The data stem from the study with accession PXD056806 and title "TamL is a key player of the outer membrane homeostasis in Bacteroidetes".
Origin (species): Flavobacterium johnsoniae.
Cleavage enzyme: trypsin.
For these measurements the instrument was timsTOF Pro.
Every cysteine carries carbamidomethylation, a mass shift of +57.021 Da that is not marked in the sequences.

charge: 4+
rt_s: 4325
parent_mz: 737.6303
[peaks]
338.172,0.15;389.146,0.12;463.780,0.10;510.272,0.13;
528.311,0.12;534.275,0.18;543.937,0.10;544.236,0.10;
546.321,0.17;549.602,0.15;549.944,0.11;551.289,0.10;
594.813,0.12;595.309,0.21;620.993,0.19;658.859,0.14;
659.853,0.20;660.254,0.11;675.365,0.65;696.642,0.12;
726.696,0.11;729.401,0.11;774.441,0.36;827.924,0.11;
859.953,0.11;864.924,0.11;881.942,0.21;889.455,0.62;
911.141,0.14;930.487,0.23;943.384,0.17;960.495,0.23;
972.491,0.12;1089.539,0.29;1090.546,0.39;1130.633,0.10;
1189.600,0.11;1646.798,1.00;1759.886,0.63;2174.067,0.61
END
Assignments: 546.321 [y5], 675.365 [y6 +E], 774.441 [y7 +V], 889.455 [y8 +D], 960.495 [y9 +A], 1089.539 [y10 +E], 594.813 [y11^2 +V], 1130.633 [b10], 1646.798 [b15], 549.602 [b15^3], 1759.886 [b16 +L], 2174.067 [b20], 528.311 [y5-H2O], 864.924 [y16-H2O^2], 1090.546 [y10 iso1]
Assignment: LVKDKFDNGLADTNDLVEADVEQLSAK
Confidence: 0.90
Mods: none
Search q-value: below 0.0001
From protein: Outer membrane protein TolC (SAMN05444388_102476, A0A1M5JCZ8)
Species: Flavobacterium johnsoniae
Measured neutral mass: 2946.492 Da
Residues whose order the peaks leave open: L1-L10, A11-D15, Q23-K27